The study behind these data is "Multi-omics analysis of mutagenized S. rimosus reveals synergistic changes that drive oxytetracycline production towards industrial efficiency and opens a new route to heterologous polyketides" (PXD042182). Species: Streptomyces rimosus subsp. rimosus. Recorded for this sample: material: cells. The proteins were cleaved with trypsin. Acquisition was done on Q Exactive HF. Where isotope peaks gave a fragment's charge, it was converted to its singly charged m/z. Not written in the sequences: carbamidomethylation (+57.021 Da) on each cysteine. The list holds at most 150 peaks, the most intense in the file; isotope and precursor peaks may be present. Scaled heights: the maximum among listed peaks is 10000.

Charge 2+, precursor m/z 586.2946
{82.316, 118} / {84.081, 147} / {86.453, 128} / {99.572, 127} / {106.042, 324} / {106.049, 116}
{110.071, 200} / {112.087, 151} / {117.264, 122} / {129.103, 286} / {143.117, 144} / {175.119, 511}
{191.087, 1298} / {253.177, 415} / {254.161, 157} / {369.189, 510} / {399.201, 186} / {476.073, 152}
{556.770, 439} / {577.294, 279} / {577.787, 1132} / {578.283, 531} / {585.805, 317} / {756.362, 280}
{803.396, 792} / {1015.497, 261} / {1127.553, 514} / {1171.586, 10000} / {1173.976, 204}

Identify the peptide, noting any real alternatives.
RPDNATTPSGR (99%)

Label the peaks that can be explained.
112.087: immonium R-17 | 175.119: y1 | 254.161: b2 | 369.189: b3 | 399.201: y4-17 | 577.294: p-18^2+ | 577.787: p-17^2+ | 756.362: b7 | 803.396: y8 | 1171.586: p